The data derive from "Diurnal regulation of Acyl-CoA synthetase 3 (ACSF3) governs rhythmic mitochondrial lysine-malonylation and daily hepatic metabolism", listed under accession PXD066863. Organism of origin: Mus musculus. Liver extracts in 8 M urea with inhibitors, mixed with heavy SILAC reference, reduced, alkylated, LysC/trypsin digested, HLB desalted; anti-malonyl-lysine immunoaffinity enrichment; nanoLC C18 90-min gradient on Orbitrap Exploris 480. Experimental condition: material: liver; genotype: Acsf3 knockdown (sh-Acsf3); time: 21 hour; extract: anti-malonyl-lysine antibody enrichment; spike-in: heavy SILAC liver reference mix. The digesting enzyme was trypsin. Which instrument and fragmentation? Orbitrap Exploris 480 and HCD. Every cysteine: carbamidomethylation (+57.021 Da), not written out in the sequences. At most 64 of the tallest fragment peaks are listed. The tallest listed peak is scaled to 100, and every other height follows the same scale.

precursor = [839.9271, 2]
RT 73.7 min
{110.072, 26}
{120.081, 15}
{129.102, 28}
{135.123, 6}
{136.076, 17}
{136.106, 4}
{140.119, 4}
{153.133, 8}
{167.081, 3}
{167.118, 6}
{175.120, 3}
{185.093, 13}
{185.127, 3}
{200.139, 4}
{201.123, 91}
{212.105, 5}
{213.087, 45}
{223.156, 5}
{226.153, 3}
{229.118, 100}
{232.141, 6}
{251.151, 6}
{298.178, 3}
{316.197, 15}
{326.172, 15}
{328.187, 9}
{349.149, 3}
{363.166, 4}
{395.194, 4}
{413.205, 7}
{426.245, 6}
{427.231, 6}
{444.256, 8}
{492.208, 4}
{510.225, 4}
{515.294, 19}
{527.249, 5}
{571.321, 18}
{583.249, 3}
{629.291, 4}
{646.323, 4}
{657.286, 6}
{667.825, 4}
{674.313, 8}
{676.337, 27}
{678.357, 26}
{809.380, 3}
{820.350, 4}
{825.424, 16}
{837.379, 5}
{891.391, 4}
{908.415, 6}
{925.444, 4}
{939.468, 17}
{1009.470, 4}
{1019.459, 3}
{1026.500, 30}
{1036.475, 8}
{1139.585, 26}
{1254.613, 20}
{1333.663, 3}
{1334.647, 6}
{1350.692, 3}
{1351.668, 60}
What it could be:
- DLVPDLSNFYAQYK(+6) | 99%
Calculated monoisotopic mass: 1677.8346 Da | Precursor error: +3.0 ppm | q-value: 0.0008 | Source protein: Succinate dehydrogenase [ubiquinone] iron-sulfur subunit, mitochondrial (Sdhb, Q9CQA3) | Location: 140-153 | Species: Mus musculus | Observed mass: 1677.840 Da | Order not fixed by the main ion series: D1-L2
Fragment matches: {"153.133": "y1", "316.197": "y2", "444.256": "y3", "515.294": "y4", "678.357": "y5", "825.424": "y6", "939.468": "y7", "1026.500": "y8", "1139.585": "y9", "1254.613": "y10", "1351.668": "y11", "676.337": "y11 2+", "229.118": "b2", "328.187": "b3", "135.123": "y1-H2O", "136.106": "y1-NH3", "426.245": "y3-H2O", "427.231": "y3-NH3", "1009.470": "y8-NH3", "1333.663": "y11-H2O", "1334.647": "y11-NH3", "667.825": "y11-NH3 2+", "201.123": "a2", "185.093": "internal PD-CO", "213.087": "internal PD", "326.172": "internal PDL", "349.149": "internal SNF", "363.166": "internal YAQ", "413.205": "internal PDLS", "527.249": "internal PDLSN", "674.313": "internal PDLSNF", "120.081": "immonium F", "136.076": "immonium Y"}